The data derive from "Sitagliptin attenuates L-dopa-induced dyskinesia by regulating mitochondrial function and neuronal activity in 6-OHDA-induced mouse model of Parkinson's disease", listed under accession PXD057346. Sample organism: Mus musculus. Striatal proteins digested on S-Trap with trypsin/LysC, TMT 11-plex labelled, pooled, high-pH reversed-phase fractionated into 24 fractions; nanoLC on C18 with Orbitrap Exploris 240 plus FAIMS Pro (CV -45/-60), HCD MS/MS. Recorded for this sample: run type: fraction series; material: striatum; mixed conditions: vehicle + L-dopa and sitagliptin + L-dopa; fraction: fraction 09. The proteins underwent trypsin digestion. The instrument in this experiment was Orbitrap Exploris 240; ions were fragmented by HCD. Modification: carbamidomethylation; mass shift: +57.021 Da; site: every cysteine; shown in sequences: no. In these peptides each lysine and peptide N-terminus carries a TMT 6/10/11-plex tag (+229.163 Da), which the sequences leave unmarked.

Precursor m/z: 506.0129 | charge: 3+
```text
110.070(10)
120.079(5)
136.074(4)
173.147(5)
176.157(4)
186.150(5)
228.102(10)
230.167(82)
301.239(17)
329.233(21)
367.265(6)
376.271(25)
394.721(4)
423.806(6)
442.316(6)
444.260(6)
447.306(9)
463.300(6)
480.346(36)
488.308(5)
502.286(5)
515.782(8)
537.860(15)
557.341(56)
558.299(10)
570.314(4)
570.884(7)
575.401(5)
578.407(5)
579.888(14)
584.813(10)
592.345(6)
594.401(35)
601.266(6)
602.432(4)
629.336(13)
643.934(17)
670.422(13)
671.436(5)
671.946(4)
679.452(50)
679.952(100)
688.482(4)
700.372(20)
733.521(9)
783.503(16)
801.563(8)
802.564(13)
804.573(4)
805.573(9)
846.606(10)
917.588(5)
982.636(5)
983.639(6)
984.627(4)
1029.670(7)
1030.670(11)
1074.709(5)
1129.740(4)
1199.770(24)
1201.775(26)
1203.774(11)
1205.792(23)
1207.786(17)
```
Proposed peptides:
#1 VLDILKK (prob. 0.99)
Modifications: only the fixed ones
Share of listed intensity explained: 40%
Cleavages seen: 6 of 6
Observed mass: 1515.017 Da
Order not shown by the fragments: none
Interpreted peaks:
cleaved tag: 230.167
a(1): 301.239
b(1): 329.233
y(2)++: 367.265
y(1): 376.271
y(3)++: 423.806
b(2): 442.316
y(4)++: 480.346
y(5)++: 537.860
b(3): 557.341
b(6)++: 570.884
y(6)++: 594.401
b(4): 670.422
y(2): 733.521
b(5): 783.503
y(3): 846.606
y(5): 1074.709